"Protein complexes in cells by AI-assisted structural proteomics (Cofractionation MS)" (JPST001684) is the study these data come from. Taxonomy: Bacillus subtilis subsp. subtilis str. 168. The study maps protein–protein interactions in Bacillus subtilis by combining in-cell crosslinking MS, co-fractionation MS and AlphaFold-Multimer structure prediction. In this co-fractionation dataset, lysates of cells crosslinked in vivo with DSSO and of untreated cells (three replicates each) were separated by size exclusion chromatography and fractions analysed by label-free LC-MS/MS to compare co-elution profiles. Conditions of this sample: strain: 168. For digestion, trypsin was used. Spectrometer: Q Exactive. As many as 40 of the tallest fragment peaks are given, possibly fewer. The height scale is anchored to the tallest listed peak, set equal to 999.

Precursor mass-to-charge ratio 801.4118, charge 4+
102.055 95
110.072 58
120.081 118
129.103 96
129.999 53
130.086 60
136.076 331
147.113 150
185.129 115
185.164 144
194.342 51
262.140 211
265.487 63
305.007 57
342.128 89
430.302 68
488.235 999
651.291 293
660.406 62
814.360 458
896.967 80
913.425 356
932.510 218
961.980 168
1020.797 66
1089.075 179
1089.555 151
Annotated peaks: [(147.113, "y1"), (262.140, "y2"), (488.235, "y4"), (651.291, "y5"), (814.360, "y6"), (913.425, "y7"), (896.967, "b15^2+"), (1089.075, "b19^2+"), (129.103, "y1-H2O"), (130.086, "y1-NH3"), (185.129, "int. LA"), (342.128, "int. PED"), (102.055, "Imm-E"), (120.081, "Imm-F"), (136.076, "Imm-Y")]
Suggested sequence: IRDIFSGVIYDREIDELAALVYYPEDK
Confidence in the match: 90%
Chemical formula: C147H224N34O46; Calculated monoisotopic mass: 3201.6234 Da; Error: -1.7 ppm; Protein match: Fructose-1,6-bisphosphatase class 3 (fbp, Q45597); Location: 65-91; Species: Bacillus subtilis; Order taken from the database: I1-D15, E16-A19, P24-E25